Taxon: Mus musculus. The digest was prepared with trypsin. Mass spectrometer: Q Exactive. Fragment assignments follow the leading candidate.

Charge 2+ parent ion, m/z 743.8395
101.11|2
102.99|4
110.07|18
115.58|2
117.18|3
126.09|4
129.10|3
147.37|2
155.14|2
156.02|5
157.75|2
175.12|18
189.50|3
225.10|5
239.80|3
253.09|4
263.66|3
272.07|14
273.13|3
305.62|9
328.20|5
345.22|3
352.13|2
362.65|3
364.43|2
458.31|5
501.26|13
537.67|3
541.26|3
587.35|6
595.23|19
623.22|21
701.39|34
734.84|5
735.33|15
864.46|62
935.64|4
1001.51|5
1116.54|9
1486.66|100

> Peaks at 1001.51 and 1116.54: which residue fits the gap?
Between the peaks lies a gap of 115.03, matching aspartate (D), for which the residue mass is 115.03.

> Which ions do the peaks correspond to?
y1 +R: 175.12
y2 +K[+42.0106]: 345.22
y3 +I: 458.31
y4 +E: 587.35
y5 +N: 701.39
y6 +Y: 864.46
y7 +H: 1001.51
y7++: 501.26
y8 +D: 1116.54
b2 +[-17.0265]-QC[+57.0215]: 272.07
b5 +VDH: 623.22
y2-NH3: 328.20
a5: 595.23
parent-H2O++: 734.84
parent-NH3++: 735.33
parent: 1486.66
DH-CO internal: 225.10
DH internal: 253.09
Imm-H: 110.07
Imm-K(ac)-NH3: 126.09

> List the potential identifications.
{"[-17.0265]-QC[+57.0215]VDHYNEIK[+42.0106]R": 0.99}

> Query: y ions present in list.
y1, y2, y3, y4, y5, y6, y7 and y8.